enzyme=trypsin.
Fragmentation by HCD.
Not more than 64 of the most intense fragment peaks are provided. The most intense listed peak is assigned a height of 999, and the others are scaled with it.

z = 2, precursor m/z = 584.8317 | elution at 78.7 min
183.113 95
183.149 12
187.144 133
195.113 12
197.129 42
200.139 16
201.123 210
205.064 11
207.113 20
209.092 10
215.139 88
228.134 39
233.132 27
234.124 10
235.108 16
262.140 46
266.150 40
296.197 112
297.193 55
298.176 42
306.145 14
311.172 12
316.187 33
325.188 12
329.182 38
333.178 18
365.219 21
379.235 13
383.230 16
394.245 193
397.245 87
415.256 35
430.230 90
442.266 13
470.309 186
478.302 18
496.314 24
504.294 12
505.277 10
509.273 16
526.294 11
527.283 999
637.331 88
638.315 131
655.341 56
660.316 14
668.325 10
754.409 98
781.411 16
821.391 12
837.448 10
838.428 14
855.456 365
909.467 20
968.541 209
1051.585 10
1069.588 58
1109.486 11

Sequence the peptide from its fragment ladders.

Since the precursor at m/z 584.8317 has charge 2+, its neutral mass is 1167.649 Da.

Take water plus a proton (19.018) as the start and read the y series from the C-terminus:
y2 262.140: +243.122 = a gap that could be D + K, or R + S
y3 333.178: +71.038 = A
y4 430.230: +97.052 = P
y5 527.283: +97.053 = P
y6 655.341: +128.058 = Q
y7 754.409: +99.068 = V
y8 855.456: +101.047 = T
y9 968.541: +113.085 = L/I
y10 1069.588: +101.047 = T
Gap from the last y ion to MH+: 99.07 = V

Beginning at a proton (1.007), read the b ions from the N-terminus:
b2 201.123: +200.116 = a gap that could be L/I + S, or T + V
b4 415.256: +214.133 = a gap that could be L/I + T

That gives VTLTVQPPA[243.122 Da]; these steps do not settle the rest. Mass does not tell L from I, so L stands for either.

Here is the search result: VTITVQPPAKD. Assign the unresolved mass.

KD weighs 243.122, for the gap of 243.122.
Calculated mass 1167.650 Da; observed 1167.649 Da.

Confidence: 0.99
Interpreted peaks: 262.140 [y2], 333.178 [y3], 430.230 [y4], 527.283 [y5], 655.341 [y6], 754.409 [y7], 855.456 [y8], 968.541 [y9], 1069.588 [y10], 201.123 [b2], 415.256 [b4], 509.273 [y5-H2O], 637.331 [y6-H2O], 638.315 [y6-NH3], 837.448 [y8-H2O], 838.428 [y8-NH3], 1051.585 [y10-H2O], 526.294 [y10-H2O++], 183.113 [b2-H2O], 296.197 [b3-H2O], 397.245 [b4-H2O], 496.314 [b5-H2O], 187.144 [TI-CO internal], 195.113 [PP internal], 197.129 [TI-H2O internal], 200.139 [AK internal], 215.139 [TI internal], 228.134 [VQ internal], 266.150 [PPA internal], 297.193 [PAK internal], 298.176 [TIT-H2O internal], 311.172 [TVQ-H2O internal], 316.187 [TIT internal], 325.188 [VQP internal], 329.182 [TVQ internal], 394.245 [PPAK internal], 442.266 [ITVQ internal]